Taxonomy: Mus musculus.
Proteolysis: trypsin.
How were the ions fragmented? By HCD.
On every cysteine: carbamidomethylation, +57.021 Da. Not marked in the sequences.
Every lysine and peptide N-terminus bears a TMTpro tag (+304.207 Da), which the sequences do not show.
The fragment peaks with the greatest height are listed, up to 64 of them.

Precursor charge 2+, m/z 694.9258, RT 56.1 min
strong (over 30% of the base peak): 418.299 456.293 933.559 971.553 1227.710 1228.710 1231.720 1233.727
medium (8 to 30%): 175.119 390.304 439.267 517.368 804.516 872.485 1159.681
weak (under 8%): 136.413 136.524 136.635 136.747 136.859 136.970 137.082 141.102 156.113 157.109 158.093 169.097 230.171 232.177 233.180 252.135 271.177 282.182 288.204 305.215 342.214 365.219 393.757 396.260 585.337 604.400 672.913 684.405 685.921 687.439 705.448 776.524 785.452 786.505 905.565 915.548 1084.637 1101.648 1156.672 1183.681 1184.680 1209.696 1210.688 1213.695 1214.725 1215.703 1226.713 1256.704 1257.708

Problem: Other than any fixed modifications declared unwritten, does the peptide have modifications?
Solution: No modifications to list.

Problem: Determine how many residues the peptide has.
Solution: Number of residues: 10.

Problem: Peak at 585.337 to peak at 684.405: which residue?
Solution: For a gap of 99.068, the match is valine (V), with residue mass 99.068.

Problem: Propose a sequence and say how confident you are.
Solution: IVSTVEPALR (confident, 99%)

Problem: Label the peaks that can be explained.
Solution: 141.10 -> PA-28 internal, 157.11 -> y1-18, 158.09 -> y1-17, 169.10 -> PA internal, 175.12 -> y1, 271.18 -> y2-17, 282.18 -> PAL internal, 288.20 -> y2, 305.22 -> cleaved tag, 342.21 -> y3-17, 390.30 -> a1, 418.30 -> b1, 439.27 -> y4-17, 456.29 -> y4, 517.37 -> b2, 585.34 -> y5, 604.40 -> b3, 684.41 -> y6, 685.92 -> precursor-18^2, 687.44 -> b4-18, 705.45 -> b4, 776.52 -> a5, 785.45 -> y7, 786.51 -> b5-18, 804.52 -> b5, 872.49 -> y8, 905.57 -> a6, 915.55 -> b6-18, 933.56 -> b6, 971.55 -> y9, 1101.65 -> b8, 1214.73 -> b9

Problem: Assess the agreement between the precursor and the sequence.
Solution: From the calculated m/z, 694.9253, an error of +0.8 ppm follows.

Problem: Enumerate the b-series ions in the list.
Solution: b1, b2, b3, b4, b5, b6, b8 and b9.

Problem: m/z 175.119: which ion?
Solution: It is y1 at m/z 175.119: the last residue (R), charge 1+.

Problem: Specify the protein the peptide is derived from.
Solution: Phosphoglucomutase-1 (Pgm1, Q9D0F9), residues 43 to 52.